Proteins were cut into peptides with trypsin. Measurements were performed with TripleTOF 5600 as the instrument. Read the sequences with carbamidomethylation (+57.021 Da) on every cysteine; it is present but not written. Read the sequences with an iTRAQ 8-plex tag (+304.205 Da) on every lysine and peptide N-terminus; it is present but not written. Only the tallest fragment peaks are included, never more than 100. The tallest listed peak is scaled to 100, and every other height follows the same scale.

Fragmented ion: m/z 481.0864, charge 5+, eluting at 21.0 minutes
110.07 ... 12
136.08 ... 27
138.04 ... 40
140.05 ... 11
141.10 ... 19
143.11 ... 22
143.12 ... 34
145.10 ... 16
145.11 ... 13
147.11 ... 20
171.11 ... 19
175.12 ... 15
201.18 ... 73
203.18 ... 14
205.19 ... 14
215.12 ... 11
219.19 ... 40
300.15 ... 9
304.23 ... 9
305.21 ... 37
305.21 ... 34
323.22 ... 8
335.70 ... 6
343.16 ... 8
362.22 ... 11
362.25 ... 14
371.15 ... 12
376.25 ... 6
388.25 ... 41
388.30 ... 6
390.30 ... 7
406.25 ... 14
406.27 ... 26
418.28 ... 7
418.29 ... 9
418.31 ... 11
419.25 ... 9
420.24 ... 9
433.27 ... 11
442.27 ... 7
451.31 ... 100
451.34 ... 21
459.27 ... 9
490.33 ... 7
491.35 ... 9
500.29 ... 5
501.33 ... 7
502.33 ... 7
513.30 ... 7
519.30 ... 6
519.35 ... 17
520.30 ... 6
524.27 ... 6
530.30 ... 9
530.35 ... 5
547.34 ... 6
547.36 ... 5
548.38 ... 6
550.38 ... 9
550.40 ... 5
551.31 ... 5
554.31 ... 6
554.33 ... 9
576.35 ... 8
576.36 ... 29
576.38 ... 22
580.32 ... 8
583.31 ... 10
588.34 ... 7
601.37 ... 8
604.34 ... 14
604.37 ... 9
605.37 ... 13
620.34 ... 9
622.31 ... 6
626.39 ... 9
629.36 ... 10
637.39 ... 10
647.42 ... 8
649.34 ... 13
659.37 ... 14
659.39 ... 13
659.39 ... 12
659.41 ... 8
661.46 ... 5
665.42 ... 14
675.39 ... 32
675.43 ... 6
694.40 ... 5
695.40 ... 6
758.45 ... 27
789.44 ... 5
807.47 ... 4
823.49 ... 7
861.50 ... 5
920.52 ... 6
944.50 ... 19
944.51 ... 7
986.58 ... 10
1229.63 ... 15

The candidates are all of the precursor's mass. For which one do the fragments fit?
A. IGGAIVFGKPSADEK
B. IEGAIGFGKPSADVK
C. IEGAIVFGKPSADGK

B fits best. Matches among the b and y ions: 2 for A, 11 for B and 8 for C.

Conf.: 0.99
Peak assignments:
451.31: y1
305.21: whole tag
675.39: b4
576.36: a3
519.35: a2
665.42: y3
604.37: b3
418.29: b1
550.38: y2
576.35: y11^3
823.49: y5
390.30: a1
547.34: b2
920.52: y6
807.47: y10^2